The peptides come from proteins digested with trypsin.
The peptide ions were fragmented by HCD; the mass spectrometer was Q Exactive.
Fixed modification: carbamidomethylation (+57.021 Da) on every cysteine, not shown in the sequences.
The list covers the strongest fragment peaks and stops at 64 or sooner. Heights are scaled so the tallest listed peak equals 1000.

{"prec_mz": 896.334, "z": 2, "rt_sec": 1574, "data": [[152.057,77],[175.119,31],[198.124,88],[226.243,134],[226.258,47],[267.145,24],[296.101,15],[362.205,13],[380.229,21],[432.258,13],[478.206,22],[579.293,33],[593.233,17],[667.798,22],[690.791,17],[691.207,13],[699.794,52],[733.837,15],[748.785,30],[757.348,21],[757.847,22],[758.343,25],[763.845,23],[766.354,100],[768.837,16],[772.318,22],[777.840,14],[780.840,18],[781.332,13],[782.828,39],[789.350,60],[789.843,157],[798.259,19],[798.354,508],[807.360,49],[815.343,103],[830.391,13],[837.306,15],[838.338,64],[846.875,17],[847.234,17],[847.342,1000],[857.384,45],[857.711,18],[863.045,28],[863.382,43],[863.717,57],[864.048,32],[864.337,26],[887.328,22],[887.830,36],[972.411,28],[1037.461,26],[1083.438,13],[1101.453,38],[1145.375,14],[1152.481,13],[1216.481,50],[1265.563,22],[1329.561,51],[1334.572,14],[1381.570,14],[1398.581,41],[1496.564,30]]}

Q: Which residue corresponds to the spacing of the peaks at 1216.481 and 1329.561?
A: Observed 113.080, residue mass 113.084, matched to leucine or isoleucine (L/I).

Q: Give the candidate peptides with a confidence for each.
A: S(+79.97)KS(+79.97)LDEDYDM(+15.99)KER
Estimated probability: 0.99

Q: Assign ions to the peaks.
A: 175.119 -> y_1; 198.124 -> b_2-98; 296.101 -> b_2; 432.258 -> y_3; 478.206 -> b_4-98; 579.293 -> y_4; 593.233 -> b_5-98; 691.207 -> b_5; 699.794 -> y_11-98^2; 748.785 -> y_11^2; 763.845 -> y_12-98^2; 837.306 -> b_7-98; 847.342 -> p-98^2; 857.384 -> y_6; 864.337 -> p-64^2; 887.328 -> p-18^2; 887.830 -> p-18^2 M+1; 972.411 -> y_7; 1037.461 -> y_8-64; 1083.438 -> y_8-18; 1101.453 -> y_8; 1152.481 -> y_9-64; 1216.481 -> y_9; 1265.563 -> y_10-64; 1329.561 -> y_10; 1398.581 -> y_11-98; 1496.564 -> y_11

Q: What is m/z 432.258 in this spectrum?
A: For m/z 432.258, the assignment is y_3: the last 3 residues (KER), charge 1+.

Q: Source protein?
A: (thale cress) hypothetical protein (AT9943_LOCUS11890, A0A7G2ESJ9), residues 1146 to 1158 (not unique: other genes encoding it, 5).